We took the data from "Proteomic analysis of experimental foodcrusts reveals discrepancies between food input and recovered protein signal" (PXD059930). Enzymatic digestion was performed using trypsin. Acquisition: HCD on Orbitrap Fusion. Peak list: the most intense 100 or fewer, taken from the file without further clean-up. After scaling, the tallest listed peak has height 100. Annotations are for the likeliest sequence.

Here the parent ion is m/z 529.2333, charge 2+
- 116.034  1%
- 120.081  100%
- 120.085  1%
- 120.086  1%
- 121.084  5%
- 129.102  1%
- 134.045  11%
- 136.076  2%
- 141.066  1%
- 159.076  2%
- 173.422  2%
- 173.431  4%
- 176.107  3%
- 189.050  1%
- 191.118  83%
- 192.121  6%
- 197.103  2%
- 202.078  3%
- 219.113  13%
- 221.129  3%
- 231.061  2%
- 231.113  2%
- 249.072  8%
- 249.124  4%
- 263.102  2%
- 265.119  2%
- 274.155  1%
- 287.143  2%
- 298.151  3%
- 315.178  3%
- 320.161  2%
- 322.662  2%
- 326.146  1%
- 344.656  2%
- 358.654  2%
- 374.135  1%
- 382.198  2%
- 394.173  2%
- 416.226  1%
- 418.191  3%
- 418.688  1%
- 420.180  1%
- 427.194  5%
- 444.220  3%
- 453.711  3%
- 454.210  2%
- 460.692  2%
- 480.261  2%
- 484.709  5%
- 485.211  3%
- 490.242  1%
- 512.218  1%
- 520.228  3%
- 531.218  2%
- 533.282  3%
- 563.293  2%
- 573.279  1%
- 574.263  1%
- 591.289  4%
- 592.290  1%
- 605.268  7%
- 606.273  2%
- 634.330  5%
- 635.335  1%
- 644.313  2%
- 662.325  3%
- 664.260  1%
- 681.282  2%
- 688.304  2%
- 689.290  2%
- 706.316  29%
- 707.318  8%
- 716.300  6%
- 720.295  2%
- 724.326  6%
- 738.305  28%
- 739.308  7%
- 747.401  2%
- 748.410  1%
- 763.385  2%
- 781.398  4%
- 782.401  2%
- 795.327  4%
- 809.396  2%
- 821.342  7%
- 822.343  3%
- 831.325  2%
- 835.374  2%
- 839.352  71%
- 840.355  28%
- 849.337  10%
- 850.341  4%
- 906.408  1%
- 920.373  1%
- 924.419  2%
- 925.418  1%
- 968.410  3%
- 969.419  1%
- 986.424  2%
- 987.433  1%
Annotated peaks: y1 +D at 134.045, y2 +D at 249.072, y5 +REF at 681.282, y6 +G at 738.305, y7 +T at 839.352, y7^2 at 420.180, y8 +F at 986.424, b2 +AF at 219.113, b3 +T at 320.161, b5 +GR at 533.282, b6 +E at 662.325, b7 +F at 809.396, b8 +D at 924.419, y1-H2O at 116.034, y2-H2O at 231.061, y5-NH3 at 664.260, y6-H2O at 720.295, y7-H2O at 821.342, y8-H2O at 968.410, y8-H2O^2 at 484.709, b6-H2O at 644.313, b6-H2O^2 at 322.662, b8-H2O at 906.408, b8-H2O^2 at 453.711, a2 at 191.118, a6 at 634.330, a7 at 781.398, p-H2O^2 at 520.228, internal TG-H2O at 141.066, internal TG at 159.076, internal FT-CO at 221.129, internal FT-H2O at 231.113, internal FT at 249.124, internal FD at 263.102, internal TGR at 315.178, internal TGRE at 444.220, internal GREF at 490.242, imm. F at 120.081, imm. F+i at 121.084, a2+i at 192.121, b8-H2O^2+i at 454.210, y8-H2O^2+i at 485.211, a6+i at 635.335, y6+i at 739.308, a7+i at 782.401, y7-H2O+i at 822.343, y7+i at 840.355, b8+i at 925.418, y8-H2O+i at 969.419, y8+i at 987.433
Proposed peptide: AFTGREFDD [confident]
Chemical formula: C46H64N12O17; Calculated mass: 1056.4512 Da; Mass error: +0.8 ppm; Matched intensity: 74%; Backbone bonds with an ion: 8 of 8; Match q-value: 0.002; Observed mass: 1056.452 Da